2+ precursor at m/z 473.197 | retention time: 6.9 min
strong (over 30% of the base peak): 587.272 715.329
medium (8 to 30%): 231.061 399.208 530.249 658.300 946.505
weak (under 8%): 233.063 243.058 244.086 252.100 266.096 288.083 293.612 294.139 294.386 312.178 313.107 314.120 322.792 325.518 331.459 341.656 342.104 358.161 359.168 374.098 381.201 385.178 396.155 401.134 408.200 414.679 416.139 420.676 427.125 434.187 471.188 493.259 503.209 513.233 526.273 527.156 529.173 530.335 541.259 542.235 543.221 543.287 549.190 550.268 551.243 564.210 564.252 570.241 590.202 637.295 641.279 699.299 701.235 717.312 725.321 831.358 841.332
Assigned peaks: y2 +HR at 312.178, y3 +S at 399.208, y4 +M at 530.249, y5 +G at 587.272, y5++ at 294.139, y6 +A at 658.300, y7 +G at 715.329, b2 +DD at 231.061, b3 +G at 288.083, b5 +AG at 416.139, y3-H2O at 381.201, y5-NH3 at 570.241, y6-NH3 at 641.279, b6-H2O at 529.173
Peptide call: DDGAGMSHR (99%)
PTMs: none; Monoisotopic mass: 944.3770 Da; Bonds covered: 6 of 8; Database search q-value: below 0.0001; Organism: Caulobacter vibrioides

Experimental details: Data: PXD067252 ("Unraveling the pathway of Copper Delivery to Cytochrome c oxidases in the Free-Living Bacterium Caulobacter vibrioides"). Organism: Caulobacter vibrioides NA1000. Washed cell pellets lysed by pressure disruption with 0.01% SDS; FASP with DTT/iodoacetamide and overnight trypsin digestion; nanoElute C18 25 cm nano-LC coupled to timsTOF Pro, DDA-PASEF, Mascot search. Experimental condition: strain: NA1000; material: whole cells. Protein cleavage by trypsin. Data acquired on timsTOF Pro.